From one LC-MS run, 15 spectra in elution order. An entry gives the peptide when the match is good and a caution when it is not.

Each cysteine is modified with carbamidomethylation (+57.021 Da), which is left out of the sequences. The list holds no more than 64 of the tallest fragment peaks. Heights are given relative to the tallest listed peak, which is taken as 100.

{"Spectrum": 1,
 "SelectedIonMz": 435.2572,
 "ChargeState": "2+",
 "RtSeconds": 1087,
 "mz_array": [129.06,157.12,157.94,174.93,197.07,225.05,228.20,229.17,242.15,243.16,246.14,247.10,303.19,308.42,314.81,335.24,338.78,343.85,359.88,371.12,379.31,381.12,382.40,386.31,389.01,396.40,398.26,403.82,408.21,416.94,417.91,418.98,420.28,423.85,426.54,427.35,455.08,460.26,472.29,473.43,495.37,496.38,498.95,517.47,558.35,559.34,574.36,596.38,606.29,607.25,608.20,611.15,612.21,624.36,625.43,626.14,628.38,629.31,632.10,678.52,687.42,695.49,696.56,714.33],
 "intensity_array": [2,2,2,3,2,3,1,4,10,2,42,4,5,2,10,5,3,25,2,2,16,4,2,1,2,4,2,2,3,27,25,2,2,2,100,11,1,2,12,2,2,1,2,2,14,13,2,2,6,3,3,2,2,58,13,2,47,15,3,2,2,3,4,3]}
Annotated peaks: y2 +AR (246.14); y4 +PE (472.29); y5 +R (628.38); y5(2+) (314.81); b2 +QL (242.15); b3 +R (398.26); b4 +P (495.37); b5 +E (624.36); b6 +A (695.49); y1-18 (157.12); y2-17 (229.17); b2-17 (225.05); b5-18 (606.29); parent-18(2+) (426.54); y4+i (473.43); b5+i (625.43); y5+i (629.31)
Peptide: QLRPEAR (highly likely)
Mods: none | Precursor error: +13.7 ppm | Share of listed intensity explained: 59% | Backbone bonds with an ion: 5 of 6

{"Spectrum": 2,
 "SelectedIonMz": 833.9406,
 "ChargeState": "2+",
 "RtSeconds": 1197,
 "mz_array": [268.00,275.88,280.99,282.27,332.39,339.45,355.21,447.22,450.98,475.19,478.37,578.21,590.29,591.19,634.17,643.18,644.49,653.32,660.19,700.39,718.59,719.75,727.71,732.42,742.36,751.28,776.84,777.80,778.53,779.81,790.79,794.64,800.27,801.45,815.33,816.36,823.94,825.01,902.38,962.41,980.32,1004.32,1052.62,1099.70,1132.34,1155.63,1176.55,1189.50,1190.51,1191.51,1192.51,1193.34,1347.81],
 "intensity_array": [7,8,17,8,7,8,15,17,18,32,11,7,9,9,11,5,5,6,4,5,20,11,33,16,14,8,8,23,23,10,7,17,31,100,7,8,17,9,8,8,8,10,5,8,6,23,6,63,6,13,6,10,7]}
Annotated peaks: y4 (475.19); y5 +D (590.29); y9 (1004.32); y10 +Q (1132.34); y11 +G (1189.50); y13(2+) +HK (727.71); y14(2+) +V (777.80); b4 (478.37); b9 (962.41); b3-18 (332.39); y11+i (1190.51)
Peptide: LVHKGQAEVDDTQAR (almost certain)
Mods: none | Precursor error: +13.9 ppm | Share of listed intensity explained: 27% | Backbone bonds with an ion: 8 of 14

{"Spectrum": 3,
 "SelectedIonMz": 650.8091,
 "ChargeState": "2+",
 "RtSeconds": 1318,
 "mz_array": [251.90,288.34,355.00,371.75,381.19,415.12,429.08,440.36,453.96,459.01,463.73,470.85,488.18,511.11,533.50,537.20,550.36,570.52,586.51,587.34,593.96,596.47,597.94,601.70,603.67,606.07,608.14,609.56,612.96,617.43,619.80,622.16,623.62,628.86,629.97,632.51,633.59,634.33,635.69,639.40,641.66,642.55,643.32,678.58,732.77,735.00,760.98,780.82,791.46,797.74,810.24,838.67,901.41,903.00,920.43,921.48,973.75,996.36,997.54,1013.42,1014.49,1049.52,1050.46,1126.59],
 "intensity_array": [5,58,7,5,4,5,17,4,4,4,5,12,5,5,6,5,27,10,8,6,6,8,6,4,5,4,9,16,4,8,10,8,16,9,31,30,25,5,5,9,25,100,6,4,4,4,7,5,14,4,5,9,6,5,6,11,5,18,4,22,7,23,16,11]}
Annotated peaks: y2 +LR (288.34); y6 (791.46); y7 +E (920.43); y8 +E (1049.52); y9(2+) +H (593.96); b3 +NHE (381.19); b5 +EE (639.40); b8 +MKD (1013.42); b9 +L (1126.59); b8-17 (996.36); b8-17+i (997.54); b8+i (1014.49); y8+i (1050.46)
Peptide: NHEEEMKDLR (highly likely)
Mods: none | Precursor error: +12.2 ppm | Share of listed intensity explained: 27% | Backbone bonds with an ion: 7 of 9

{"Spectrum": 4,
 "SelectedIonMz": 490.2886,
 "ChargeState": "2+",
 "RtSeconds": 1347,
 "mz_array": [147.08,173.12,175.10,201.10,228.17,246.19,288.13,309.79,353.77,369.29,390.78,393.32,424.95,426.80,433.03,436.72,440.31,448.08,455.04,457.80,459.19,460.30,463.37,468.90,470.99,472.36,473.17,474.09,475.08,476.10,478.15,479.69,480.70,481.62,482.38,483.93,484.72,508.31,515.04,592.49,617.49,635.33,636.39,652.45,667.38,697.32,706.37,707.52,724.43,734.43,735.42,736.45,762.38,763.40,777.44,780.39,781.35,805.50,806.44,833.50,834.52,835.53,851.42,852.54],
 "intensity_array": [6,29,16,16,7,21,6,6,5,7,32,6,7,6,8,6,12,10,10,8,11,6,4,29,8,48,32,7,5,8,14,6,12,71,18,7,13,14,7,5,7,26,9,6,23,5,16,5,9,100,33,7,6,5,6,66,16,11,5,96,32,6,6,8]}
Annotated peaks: y1 +K (147.08); y2 +V (246.19); y4 +YV (508.31); y6 +SE (724.43); b4 (472.36); b5 +Y (635.33); b6 +V (734.43); b7 +V (833.50); a7 (805.50); y6-18 or a6 (706.37); parent-18(2+) (481.62); b5+i (636.39); b6+i (735.42); b7+i (834.52)
Peptide: VRSEYVVK (highly likely)
Mods: none | Precursor error: +13.1 ppm | Share of listed intensity explained: 47% | Backbone bonds with an ion: 5 of 7

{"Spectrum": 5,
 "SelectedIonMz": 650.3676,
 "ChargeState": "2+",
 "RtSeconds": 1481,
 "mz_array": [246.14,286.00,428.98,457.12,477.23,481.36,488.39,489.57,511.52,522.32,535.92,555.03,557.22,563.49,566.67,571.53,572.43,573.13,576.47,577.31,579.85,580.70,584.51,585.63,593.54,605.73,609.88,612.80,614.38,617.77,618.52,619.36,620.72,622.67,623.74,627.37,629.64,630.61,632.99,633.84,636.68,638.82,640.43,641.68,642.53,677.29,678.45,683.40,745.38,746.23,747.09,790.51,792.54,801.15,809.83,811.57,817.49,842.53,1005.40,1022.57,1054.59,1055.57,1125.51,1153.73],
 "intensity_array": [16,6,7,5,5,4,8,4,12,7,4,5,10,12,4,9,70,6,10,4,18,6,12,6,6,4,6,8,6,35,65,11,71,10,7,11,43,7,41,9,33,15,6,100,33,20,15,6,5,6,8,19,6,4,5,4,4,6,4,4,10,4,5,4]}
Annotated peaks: y2 +AR (246.14); y4 +LE (488.39); y6 +QE (745.38); y9(2+) +ELR (572.43); b2 +RE (286.00); b5 +LRQ (683.40); b8 +ELE (1054.59); b9(2+) or y9-18(2+) (563.49); parent-18(2+) (641.68); b8+i (1055.57)
Peptide: RELRQELEAR (more likely than not)

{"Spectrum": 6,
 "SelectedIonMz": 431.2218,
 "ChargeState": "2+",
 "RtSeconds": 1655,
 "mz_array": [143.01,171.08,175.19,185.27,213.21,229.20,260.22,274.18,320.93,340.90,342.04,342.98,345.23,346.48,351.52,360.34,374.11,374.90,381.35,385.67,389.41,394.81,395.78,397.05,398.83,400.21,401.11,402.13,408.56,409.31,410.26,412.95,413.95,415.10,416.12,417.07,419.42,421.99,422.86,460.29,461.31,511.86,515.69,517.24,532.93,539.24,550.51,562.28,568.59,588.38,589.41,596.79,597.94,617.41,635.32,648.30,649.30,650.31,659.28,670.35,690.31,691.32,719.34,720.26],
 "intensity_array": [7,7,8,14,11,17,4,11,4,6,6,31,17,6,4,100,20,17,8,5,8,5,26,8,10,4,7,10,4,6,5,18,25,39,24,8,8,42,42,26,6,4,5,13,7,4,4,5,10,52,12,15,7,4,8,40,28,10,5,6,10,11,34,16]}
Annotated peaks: y1 +R (175.19); y3 +GL (345.23); y4 +D (460.29); y5 +Q (588.38); y6 +M (719.34); y6(2+) (360.34); y7(2+) +A (395.78); b2 +AA (143.01); b3 +M (274.18); b4 +Q (402.13); b5 +D (517.24); b7-17 (670.35); parent-18(2+) (421.99); y4+i (461.31); y5+i (589.41); y6+i (720.26)
Peptide: AAMQDGLR (highly likely)
Mods: none | Precursor error: +13.5 ppm | Share of listed intensity explained: 41% | Backbone bonds with an ion: 6 of 7

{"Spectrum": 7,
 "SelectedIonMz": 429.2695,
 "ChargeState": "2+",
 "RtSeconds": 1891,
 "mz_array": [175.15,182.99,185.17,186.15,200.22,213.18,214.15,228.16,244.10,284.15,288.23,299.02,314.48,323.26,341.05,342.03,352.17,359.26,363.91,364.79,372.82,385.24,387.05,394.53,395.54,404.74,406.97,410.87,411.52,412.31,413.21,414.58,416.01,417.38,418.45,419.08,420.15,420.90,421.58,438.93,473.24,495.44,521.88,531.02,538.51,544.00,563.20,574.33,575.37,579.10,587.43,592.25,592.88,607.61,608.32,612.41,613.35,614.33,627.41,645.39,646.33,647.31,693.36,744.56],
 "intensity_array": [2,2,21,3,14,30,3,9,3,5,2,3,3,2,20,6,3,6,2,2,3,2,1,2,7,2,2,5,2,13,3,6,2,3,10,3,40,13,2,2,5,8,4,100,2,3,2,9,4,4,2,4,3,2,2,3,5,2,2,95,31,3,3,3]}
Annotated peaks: y1 +R (175.15); y2 +L (288.23); y3 +A (359.26); y4 +N (473.24); y5 +T (574.33); y6 +A (645.39); b2 +IV (213.18); b3 +A (284.15); b4 +T (385.24); y6-18 (627.41); a2 (185.17); parent-18(2+) (420.15); y5+i (575.37); y6+i (646.33)
Peptide: IVATNALR (almost certain)
Mods: none | Precursor error: +13.3 ppm | Share of listed intensity explained: 45% | Backbone bonds with an ion: 6 of 7

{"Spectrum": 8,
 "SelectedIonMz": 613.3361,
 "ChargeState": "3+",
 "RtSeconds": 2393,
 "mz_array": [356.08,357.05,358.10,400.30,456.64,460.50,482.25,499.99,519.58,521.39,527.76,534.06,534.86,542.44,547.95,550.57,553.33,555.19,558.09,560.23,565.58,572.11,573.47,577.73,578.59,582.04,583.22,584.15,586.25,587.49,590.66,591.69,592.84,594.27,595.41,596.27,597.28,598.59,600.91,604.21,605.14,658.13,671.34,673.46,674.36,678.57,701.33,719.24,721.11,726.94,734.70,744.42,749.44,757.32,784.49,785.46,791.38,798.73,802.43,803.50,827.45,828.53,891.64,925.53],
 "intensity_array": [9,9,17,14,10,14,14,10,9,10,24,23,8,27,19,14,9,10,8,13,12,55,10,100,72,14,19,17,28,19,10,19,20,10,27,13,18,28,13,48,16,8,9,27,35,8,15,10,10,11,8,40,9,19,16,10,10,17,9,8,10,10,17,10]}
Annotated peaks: y6 (586.25); y7 +S (673.46); y8 +A (744.42); y10(2+) +YF (527.76); y11(2+) +V (577.73); b7 (784.49); b9(2+) +YF (547.95); b7+i (785.46)
Peptide: KIKEEGVYFASPVDGAK (highly likely)
Mods: none | Precursor error: +13.2 ppm | Share of listed intensity explained: 23% | Backbone bonds with an ion: 5 of 16

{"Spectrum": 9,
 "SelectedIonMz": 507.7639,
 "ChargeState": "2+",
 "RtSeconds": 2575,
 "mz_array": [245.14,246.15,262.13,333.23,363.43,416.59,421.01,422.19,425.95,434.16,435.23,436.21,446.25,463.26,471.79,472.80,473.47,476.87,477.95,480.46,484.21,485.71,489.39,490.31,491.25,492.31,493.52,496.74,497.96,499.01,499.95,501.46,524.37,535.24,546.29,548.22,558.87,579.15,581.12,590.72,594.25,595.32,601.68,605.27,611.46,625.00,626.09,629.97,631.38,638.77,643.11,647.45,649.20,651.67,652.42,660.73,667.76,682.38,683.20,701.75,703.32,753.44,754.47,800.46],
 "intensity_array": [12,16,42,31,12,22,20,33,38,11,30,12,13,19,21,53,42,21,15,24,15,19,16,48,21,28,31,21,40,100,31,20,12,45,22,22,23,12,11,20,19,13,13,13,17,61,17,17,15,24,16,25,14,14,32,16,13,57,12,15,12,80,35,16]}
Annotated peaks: y3 +M[Oxidation]QK (422.19); y4 +I (535.24); y5 +F (682.38); y6 +A (753.44); b2 +FN (262.13); b3 +A (333.23); b2-17 (245.14); b4-17 (463.26); parent-18(2+) (499.01); y5+i (683.20); y6+i (754.47)
Peptide: FNAFIM[Oxidation]QK (more likely than not)

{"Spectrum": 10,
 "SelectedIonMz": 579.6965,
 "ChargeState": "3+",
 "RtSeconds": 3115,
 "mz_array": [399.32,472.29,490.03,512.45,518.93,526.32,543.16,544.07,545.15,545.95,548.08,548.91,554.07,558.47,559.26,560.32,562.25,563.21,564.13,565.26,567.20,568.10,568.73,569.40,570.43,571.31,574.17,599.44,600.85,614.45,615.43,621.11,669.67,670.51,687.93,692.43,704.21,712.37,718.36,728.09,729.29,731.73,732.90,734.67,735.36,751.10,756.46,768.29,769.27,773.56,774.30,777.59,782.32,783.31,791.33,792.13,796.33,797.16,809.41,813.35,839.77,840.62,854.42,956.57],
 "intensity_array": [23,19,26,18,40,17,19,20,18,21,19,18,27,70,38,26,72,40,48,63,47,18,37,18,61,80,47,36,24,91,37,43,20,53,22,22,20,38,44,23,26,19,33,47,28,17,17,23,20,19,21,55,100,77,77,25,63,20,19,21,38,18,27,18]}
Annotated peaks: y5 (614.45); y13(2+) (734.67); y14(2+) +I (791.33); b5 (599.44); b6 +L (712.37); b8 +AA (854.42); b10(2+) +IR (562.25); b13(2+) +PTL (718.36); y5+i (615.43)
Peptide: RIETVLAAIRPTLQR (more likely than not)

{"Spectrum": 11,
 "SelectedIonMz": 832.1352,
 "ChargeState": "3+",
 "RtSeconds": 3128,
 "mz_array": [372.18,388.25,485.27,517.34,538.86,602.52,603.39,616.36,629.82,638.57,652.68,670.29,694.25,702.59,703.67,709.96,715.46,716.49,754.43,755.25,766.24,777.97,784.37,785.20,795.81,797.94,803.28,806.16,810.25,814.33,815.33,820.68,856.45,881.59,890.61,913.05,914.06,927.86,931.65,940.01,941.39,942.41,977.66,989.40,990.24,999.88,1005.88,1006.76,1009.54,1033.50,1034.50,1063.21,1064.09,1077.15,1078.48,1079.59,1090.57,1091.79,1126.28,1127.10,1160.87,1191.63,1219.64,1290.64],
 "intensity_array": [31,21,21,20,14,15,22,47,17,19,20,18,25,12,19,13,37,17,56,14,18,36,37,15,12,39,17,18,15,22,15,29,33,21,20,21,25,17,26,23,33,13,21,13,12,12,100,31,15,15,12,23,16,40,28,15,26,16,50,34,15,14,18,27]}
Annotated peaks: y9 (941.39); y10 +H (1078.48); y11 +I (1191.63); y12 +V (1290.64); y16(2+) (856.45); y17(2+) +N (913.05); y20(2+) +GGA (1005.88); y22(3+) +HL (754.43); b3 +YAH (372.18); b4 +L (485.27); b7 +GGA (670.29); b8 +N (784.37); b16(2+) (806.16); b22(2+) (1126.28); b8+i (785.20); y9+i (942.41); y10+i (1079.59)
Peptide: YAHLGGANPPLIVIHGNQVEAVPK (almost certain)
Mods: none | Precursor error: +13.8 ppm | Share of listed intensity explained: 35% | Backbone bonds with an ion: 11 of 23

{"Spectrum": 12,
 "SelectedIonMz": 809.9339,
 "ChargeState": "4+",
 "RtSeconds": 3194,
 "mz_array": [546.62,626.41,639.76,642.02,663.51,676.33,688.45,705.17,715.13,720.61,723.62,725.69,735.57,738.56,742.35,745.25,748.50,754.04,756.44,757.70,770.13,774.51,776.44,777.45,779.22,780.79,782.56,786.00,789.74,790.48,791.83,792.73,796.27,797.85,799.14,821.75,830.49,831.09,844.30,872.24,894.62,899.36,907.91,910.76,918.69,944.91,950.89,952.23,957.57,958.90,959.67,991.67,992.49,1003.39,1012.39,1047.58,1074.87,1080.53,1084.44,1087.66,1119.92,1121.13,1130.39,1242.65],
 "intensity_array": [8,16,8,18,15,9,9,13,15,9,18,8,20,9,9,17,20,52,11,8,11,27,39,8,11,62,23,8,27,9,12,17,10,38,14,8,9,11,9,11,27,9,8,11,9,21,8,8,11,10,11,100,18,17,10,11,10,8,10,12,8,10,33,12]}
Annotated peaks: no ion series assigned
Peptide: not identified

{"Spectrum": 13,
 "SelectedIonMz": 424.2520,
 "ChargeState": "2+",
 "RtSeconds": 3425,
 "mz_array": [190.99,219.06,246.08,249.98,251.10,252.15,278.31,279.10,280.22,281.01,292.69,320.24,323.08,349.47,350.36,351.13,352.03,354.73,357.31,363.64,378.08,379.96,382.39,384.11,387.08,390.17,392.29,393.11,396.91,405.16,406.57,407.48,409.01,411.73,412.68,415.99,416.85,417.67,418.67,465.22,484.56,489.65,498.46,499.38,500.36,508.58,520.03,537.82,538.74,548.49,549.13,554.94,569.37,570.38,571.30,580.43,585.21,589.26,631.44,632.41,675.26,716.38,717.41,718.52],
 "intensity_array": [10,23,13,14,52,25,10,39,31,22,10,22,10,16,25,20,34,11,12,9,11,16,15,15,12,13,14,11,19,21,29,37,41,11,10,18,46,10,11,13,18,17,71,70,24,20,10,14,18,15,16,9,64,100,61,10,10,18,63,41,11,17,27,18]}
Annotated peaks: no ion series assigned
Peptide: unassigned

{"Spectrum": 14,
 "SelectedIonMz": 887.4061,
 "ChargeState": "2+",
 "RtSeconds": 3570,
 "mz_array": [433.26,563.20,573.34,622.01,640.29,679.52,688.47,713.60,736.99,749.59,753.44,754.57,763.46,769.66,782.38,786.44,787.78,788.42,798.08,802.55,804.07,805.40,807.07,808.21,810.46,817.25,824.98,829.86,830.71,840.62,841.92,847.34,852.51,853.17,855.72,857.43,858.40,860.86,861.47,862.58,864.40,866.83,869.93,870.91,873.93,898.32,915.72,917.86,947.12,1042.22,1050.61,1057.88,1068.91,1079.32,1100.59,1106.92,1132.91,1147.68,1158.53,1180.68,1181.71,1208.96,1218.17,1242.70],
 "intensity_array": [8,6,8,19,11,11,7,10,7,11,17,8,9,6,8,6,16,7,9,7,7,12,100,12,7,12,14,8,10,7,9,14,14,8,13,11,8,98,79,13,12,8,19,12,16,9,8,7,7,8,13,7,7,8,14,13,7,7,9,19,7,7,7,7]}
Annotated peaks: no ion series assigned
Peptide: unassigned

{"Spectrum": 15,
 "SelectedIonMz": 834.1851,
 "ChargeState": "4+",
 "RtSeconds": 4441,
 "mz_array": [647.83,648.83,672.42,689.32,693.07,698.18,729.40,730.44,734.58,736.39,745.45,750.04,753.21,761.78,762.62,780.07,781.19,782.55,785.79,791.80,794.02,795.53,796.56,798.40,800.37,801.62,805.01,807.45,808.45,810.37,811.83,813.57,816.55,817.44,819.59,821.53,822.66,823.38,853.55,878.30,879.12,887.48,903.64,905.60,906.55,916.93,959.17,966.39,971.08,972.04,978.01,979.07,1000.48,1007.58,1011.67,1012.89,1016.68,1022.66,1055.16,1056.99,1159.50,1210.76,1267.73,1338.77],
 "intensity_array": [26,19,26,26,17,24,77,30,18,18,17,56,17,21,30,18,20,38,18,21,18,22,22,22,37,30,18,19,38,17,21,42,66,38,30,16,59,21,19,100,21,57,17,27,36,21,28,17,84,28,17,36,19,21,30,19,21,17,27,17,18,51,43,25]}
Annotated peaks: no ion series assigned
Peptide: no reliable match

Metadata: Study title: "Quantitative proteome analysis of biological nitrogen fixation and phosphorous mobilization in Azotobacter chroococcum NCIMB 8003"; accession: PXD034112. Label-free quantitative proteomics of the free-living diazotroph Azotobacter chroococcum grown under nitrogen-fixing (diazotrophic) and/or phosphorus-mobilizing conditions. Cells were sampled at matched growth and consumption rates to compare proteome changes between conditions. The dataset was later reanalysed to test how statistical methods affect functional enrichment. Cells washed in phosphate buffer, sonicated, proteins precipitated with 2D Clean-Up kit, resuspended in urea buffer; label-free LC-MS/MS on Orbitrap Fusion. Experimental condition: organism: Azotobacter chroococcum; strain: NCIMB 8003; material: cells. The protease used was trypsin. The spectra come from Orbitrap Fusion, and fragmentation was by CID. Fragment m/z values are accurate only to about 0.5.